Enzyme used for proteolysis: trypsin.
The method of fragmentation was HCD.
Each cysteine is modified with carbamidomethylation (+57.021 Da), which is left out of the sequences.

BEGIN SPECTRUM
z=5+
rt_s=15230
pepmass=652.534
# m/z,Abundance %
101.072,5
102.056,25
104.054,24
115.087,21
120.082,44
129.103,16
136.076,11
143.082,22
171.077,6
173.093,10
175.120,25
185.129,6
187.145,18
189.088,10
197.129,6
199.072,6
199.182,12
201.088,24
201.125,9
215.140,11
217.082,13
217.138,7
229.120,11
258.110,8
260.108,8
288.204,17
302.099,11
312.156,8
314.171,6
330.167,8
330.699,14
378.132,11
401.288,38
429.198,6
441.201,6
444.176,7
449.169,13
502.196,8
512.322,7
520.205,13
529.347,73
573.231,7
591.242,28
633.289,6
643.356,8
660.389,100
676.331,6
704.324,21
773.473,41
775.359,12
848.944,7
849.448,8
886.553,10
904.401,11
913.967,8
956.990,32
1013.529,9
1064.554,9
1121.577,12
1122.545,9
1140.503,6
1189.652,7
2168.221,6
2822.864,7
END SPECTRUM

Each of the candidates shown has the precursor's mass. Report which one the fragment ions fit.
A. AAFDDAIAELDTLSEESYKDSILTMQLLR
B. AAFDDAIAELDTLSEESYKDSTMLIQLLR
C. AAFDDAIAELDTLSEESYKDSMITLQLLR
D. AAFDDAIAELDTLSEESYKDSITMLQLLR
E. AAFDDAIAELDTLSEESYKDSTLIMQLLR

Answer: E

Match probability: 0.99
Labelled peaks:
y1 175.120
y2 288.204
y3 401.288
y4 529.347
y5 660.389
y5^2 330.699
y6 773.473
y7 886.553
y10 1189.652
y14^2 848.944
y16^2 956.990
y17^2 1013.529
y19^2 1121.577
b2 143.082
b5 520.205
b6 591.242
b7 704.324
b8 775.359
b9 904.401
y4-NH3 512.322
y5-NH3 643.356
b5-H2O 502.196
b6-H2O 573.231
a2 115.087
a7 676.331
int(ST-H2O) 171.077
int(AE-CO) 173.093
int(AI) 185.129
int(TL-CO) 187.145
int(ST) 189.088
int(TL-H2O) 197.129
int(DT-H2O) 199.072
int(AE) 201.088
int(LS) 201.125
int(TL) 215.140
int(DT) 217.082
int(LD) 229.120
int(MQ) 260.108
int(DDA) 302.099
int(LDT-H2O) 312.156
int(IAE) 314.171
int(LDT) 330.167
int(FDD) 378.132
int(AELD) 429.198
int(AFDD) 449.169
imm Q 101.072
imm E 102.056
imm M 104.054
imm F 120.082
imm Y 136.076
y14^2 M+1 849.448